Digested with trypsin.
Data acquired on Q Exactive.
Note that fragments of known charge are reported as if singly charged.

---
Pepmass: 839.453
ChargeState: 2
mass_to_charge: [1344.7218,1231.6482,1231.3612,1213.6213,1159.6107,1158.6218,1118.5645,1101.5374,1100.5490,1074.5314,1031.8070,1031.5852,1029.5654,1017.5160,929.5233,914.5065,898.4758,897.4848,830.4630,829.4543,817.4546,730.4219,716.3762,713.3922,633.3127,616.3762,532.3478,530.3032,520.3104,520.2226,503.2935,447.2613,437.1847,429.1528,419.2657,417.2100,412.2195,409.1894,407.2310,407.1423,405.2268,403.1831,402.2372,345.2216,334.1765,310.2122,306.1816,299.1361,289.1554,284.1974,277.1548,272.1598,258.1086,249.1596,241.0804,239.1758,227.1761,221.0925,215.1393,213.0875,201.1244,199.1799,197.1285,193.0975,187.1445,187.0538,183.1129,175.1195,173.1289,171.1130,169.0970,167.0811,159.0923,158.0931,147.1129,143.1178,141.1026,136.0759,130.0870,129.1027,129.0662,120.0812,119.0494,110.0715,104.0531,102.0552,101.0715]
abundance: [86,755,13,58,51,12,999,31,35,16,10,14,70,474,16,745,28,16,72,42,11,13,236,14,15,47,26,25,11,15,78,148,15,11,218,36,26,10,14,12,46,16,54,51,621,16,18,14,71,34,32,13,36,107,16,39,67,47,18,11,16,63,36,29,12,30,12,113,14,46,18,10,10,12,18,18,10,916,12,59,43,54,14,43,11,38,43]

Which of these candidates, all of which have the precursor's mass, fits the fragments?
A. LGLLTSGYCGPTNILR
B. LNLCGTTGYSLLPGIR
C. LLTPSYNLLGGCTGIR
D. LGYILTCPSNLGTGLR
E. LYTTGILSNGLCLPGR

D, LGYILTCPSNLGTGLR. Matched ions (b and y): 4 for A, 2 for B, 3 for C, 14 for D and 3 for E.

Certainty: confident
Annotation: immonium Y 136.08, a2 143.12, y1-NH3 158.09, b2 171.11, y1 175.12, LT-CO internal 187.14, GY-CO internal 193.10, LT-H2O internal 197.13, IL-CO internal 199.18, LT internal 215.14, GY internal 221.09, IL internal 227.18, YI-CO internal 249.16, LGT internal 272.16, YI internal 277.15, PSN internal 299.14, a3 306.18, b3 334.18, y3 345.22, PSNL internal 412.22, a4 419.27, b4 447.26, y5 503.29, y6 616.38, y7-NH3 713.39, y7 730.42, y8 817.45, y9-NH3 897.48, y9 914.51, y10 1017.52, y11-H2O 1100.55, y11-NH3 1101.54, y11 1118.56, y12 1231.65, y13 1344.72